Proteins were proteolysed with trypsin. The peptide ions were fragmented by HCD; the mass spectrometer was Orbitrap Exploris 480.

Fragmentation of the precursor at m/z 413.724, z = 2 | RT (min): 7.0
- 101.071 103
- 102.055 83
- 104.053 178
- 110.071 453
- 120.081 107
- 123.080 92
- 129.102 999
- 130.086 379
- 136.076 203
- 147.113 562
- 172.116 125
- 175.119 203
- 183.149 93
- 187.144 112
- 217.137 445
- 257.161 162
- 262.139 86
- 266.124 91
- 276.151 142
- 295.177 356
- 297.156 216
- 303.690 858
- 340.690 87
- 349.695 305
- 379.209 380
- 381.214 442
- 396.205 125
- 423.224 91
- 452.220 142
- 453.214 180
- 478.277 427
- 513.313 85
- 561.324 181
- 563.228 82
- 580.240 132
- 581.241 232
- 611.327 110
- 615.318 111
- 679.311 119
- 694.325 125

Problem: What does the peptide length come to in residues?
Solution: The peptide has 8 residues.

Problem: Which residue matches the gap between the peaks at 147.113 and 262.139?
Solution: The spacing of 115.026 matches aspartate (D), whose residue mass is 115.027.

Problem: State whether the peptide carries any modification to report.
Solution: No modifications to list.

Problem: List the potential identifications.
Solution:
  GAHSVLDK | very high

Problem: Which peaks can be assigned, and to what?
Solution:
y1-H2O	129.102
y1	147.113
imm(H)	110.071
y1-NH3	130.086
y6(2+)	349.695
y5	561.324
b5	452.220
a2	101.071
b3	266.124
y6-H2O(2+)	340.690
y2	262.139